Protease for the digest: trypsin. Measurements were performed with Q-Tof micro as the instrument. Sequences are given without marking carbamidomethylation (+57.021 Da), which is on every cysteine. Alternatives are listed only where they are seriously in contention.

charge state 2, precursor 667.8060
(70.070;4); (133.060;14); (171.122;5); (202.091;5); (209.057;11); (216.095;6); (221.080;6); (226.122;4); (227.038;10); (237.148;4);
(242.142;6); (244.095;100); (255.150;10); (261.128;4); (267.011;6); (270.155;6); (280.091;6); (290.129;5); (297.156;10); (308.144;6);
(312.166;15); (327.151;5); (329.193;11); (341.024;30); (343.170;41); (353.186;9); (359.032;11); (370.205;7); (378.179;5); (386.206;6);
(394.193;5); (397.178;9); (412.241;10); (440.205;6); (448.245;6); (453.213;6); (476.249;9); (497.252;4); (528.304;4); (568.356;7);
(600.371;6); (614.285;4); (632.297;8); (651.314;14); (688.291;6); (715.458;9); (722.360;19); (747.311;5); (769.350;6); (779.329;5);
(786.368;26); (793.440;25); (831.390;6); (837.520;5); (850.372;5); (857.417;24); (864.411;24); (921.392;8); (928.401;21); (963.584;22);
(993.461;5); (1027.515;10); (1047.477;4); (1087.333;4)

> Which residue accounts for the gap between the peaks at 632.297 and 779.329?
With a residue mass of 147.035, methionine (M) with oxidation matches the gap of 147.032.

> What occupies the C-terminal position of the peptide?
R, arginine.

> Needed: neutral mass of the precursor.
1333.597 Da [(m/z − 1.00728) × 2].

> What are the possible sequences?
DQVAAAM(ox)GVM(ox)GPR, secure

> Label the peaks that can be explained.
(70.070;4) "?"; (133.060;14) "?"; (171.122;5) "?"; (202.091;5) "?"; (209.057;11) "?"; (216.095;6) "a2"; (221.080;6) "?"; (226.122;4) "?"; (227.038;10) "?"; (237.148;4) "?";
(242.142;6) "VAA internal"; (244.095;100) "b2"; (255.150;10) "y2-17"; (261.128;4) "?"; (267.011;6) "?"; (270.155;6) "?"; (280.091;6) "?"; (290.129;5) "?"; (297.156;10) "?"; (308.144;6) "y6-17(2+)";
(312.166;15) "y3-17"; (327.151;5) "?"; (329.193;11) "y3"; (341.024;30) "?"; (343.170;41) "b3"; (353.186;9) "?"; (359.032;11) "?"; (370.205;7) "QVAA internal"; (378.179;5) "?"; (386.206;6) "?";
(394.193;5) "?"; (397.178;9) "b4-17"; (412.241;10) "?"; (440.205;6) "?"; (448.245;6) "?"; (453.213;6) "?"; (476.249;9) "?"; (497.252;4) "?"; (528.304;4) "?"; (568.356;7) "?";
(600.371;6) "?"; (614.285;4) "?"; (632.297;8) "y6"; (651.314;14) "?"; (688.291;6) "?"; (715.458;9) "?"; (722.360;19) "?"; (747.311;5) "?"; (769.350;6) "?"; (779.329;5) "y7";
(786.368;26) "y8-64"; (793.440;25) "?"; (831.390;6) "?"; (837.520;5) "?"; (850.372;5) "y8"; (857.417;24) "y9-64"; (864.411;24) "?"; (921.392;8) "y9"; (928.401;21) "?"; (963.584;22) "?";
(993.461;5) "?"; (1027.515;10) "y11-64"; (1047.477;4) "?"; (1087.333;4) "?"

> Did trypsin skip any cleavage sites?
Missed sites: 0.

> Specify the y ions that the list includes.
y3, y6, y7, y8 and y9.

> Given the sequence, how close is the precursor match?
Calculation gives m/z 667.8132, hence an error of -10.8 ppm.